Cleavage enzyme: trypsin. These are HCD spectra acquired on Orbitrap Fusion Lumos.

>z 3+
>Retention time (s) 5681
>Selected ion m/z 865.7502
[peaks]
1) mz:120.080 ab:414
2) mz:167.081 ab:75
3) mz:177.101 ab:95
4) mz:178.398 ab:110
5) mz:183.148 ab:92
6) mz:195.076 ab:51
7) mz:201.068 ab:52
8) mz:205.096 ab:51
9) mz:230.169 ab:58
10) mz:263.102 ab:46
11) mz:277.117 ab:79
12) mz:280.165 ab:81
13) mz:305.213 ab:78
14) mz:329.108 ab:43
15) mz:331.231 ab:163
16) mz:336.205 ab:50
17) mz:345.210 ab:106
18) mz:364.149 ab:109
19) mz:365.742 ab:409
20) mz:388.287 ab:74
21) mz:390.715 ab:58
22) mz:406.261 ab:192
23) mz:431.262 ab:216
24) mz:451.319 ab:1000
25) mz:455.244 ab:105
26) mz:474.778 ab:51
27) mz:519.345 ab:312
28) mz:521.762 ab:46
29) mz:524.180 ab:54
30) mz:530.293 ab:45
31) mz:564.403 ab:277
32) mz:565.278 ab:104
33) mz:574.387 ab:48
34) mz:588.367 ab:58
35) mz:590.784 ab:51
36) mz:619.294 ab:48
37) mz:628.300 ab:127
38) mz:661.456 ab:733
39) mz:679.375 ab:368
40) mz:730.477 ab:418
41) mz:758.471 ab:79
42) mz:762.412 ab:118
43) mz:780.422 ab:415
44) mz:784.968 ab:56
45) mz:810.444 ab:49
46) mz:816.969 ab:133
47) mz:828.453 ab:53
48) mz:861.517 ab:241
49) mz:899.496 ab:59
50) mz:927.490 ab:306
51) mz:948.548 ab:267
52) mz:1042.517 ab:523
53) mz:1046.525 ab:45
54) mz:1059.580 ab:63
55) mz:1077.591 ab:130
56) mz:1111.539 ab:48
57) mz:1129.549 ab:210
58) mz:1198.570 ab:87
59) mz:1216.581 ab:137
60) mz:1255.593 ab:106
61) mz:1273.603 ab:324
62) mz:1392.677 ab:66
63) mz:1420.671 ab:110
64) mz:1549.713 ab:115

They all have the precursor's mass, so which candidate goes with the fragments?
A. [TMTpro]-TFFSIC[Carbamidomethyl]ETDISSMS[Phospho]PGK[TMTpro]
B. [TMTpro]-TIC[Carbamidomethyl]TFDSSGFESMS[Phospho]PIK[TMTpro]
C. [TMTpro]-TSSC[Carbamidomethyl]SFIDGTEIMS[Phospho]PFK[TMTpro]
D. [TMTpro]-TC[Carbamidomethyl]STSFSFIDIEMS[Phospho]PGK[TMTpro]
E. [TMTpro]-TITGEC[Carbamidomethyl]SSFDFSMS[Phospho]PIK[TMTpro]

Choice B ([TMTpro]-TIC[Carbamidomethyl]TFDSSGFESMS[Phospho]PIK[TMTpro]).

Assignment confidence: 99%
Peak labels:
451.32  y1 +K[TMTpro]
564.40  y2 +I
661.46  y3 +P
331.23  y3^2
828.45  y4 +S[Phospho]
1046.53  y6 +SM
406.26  b1 +[TMTpro]-T
519.35  b2 +I
679.38  b3 +C[Carbamidomethyl]
780.42  b4 +T
927.49  b5 +F
1042.52  b6 +D
1129.55  b7 +S
1216.58  b8 +S
1273.60  b9 +G
1420.67  b10 +F
1549.71  b11 +E
730.48  y4-H3PO4
810.44  y4-H2O
365.74  y4-H3PO4^2
861.52  y5-H3PO4
431.26  y5-H3PO4^2
948.55  y6-H3PO4
474.78  y6-H3PO4^2
1077.59  y7-H3PO4
762.41  b4-H2O
1111.54  b7-H2O
1198.57  b8-H2O
1255.59  b9-H2O
899.50  a5
1392.68  a10
177.10  internal GF-CO
205.10  internal GF
263.10  internal FD
277.12  internal FE
364.15  internal TFD
524.18  internal C[Carbamidomethyl]TFD
120.08  Imm-F
305.21  whole tag